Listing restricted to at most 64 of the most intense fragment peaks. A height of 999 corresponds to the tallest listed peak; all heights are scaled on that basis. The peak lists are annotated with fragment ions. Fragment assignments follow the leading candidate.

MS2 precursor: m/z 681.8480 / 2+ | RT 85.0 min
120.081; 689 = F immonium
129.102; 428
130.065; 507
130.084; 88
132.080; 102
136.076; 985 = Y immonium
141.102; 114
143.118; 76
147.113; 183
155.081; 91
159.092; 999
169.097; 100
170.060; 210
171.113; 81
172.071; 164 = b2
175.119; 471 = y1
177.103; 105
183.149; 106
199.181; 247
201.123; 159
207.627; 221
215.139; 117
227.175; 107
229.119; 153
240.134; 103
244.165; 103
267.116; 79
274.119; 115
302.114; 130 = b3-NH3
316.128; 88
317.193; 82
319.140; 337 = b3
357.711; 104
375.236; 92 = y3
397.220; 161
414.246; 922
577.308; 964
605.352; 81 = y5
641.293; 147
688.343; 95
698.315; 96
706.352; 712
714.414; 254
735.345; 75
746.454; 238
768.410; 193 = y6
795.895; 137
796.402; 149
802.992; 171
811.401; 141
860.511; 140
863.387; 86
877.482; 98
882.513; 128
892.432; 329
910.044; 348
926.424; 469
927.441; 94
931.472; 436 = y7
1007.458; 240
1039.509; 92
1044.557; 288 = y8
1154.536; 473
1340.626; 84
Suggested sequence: NGFIYYMVLSR
Chance of being right: 99%
Other possibilities: none
Mods: none
Molecular formula: C64H95N15O16S
Calculated mass: 1361.6802 Da
Precursor mass error: +0.9 ppm
Protein match: Complement C4B (Chido/Rodgers blood group) (LOC127366977, A0A8C4ES51)
Location: 485-495
Precursor neutral mass: 1361.681 Da
Probably mixed in: KYSFDGLDLDWEYPAAR (3+, m/z 682.65): y3 (317.19), y4 (414.25), y5 (577.31), b5 (641.29), b6 (698.32), y6 (706.35), b7 (811.40), y7 (892.43), b8 (926.42), y8 (1007.46), b9 (1039.51), b10 (1154.54), b11 (1340.63)

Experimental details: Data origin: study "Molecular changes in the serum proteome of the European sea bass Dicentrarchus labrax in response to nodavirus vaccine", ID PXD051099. The sample derives from Dicentrarchus labrax. Peptides were produced with trypsin as the protease. For these measurements the instrument was Orbitrap Exploris 480.